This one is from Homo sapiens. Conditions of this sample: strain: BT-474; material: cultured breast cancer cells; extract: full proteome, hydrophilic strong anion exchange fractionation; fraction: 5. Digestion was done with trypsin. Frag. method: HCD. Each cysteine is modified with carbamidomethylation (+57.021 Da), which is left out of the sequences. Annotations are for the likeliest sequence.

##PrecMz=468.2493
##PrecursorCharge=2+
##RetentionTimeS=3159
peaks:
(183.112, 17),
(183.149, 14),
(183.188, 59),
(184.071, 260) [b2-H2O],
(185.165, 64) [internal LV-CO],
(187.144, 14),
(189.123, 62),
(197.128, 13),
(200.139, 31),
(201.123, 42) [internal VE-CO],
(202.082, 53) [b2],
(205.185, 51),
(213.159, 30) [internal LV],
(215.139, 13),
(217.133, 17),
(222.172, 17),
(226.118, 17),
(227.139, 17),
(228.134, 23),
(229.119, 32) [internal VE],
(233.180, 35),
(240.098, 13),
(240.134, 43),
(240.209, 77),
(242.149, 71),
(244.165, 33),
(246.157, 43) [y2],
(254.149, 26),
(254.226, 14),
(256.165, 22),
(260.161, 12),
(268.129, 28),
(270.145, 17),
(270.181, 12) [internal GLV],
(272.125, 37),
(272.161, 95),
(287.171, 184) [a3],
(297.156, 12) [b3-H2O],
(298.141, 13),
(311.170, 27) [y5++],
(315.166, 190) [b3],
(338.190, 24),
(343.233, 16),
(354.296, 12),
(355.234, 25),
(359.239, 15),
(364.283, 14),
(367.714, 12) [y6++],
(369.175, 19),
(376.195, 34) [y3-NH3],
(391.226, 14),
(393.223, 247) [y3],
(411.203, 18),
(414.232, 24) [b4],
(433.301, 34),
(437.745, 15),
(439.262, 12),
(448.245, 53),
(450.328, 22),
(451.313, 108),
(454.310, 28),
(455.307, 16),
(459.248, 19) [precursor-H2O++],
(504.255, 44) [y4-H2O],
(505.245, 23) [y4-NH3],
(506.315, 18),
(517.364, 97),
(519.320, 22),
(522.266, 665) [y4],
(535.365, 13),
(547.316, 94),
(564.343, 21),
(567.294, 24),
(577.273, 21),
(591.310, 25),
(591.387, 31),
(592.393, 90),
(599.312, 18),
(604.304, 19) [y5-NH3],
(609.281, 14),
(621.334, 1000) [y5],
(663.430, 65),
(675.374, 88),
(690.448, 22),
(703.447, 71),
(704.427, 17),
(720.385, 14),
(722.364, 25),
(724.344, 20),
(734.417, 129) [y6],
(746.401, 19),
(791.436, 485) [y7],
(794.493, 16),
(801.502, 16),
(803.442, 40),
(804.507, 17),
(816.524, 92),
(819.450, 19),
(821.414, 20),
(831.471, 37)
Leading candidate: [+43.0058]-TGLVEFAR, 0.99
PTMs: carbamylation on the N-terminus; Formula: C41H66N12O13; Theoretical neutral mass: 934.4872 Da; Mass error: -3.4 ppm; Share of listed intensity explained: 60%; Backbone bonds with an ion: 6 of 7; Taxon: Homo sapiens; Observed mass: 934.484 Da